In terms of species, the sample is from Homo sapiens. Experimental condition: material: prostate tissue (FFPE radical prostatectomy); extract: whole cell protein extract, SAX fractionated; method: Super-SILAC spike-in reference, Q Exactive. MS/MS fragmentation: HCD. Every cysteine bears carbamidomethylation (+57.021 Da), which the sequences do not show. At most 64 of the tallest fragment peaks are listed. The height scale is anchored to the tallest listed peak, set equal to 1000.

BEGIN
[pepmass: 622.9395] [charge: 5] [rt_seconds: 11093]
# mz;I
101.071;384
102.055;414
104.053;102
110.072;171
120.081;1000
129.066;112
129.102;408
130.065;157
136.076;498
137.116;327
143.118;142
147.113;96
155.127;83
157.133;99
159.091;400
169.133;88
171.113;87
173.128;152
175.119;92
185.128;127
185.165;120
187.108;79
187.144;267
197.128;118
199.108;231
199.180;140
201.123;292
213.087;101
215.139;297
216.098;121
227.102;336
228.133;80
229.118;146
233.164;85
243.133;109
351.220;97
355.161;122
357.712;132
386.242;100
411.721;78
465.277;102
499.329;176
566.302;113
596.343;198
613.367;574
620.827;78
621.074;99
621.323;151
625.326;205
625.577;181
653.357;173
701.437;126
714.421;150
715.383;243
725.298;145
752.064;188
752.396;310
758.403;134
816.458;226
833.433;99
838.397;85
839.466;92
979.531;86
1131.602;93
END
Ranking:
1) KGISLNPEQWSQLKEQISDIDDAVRKL 90%
Modified residues: none
Monoisotopic mass: 3109.6408 Da
Error: +6.5 ppm
Matched intensity: 33%
Backbone bonds with an ion: 11 of 26
Protein: Activated RNA polymerase II transcriptional coactivator p15 (SUB1, P53999)
Position in protein: 101-127
Precursor neutral mass: 3109.661 Da
Order not fixed by the main ion series: K1-S4, P7-E8, Q12-I17, S18-D19, D22-L27
Assignments: immonium Q 101.071; immonium E 102.055; immonium W 159.091; y6++ 351.220; internal PEQ 355.161; b4 386.242; b8-NH3++ 411.721; y8++ 465.277; b5 499.329; y10++ 566.302; b6-NH3 596.343; b6 613.367; b11++ 620.827; y17+++ 653.357; y6 701.437; y18+++ 715.383; y7 816.458; y21+++ 833.433; b8 839.466; y17++ 979.531; y10 1131.602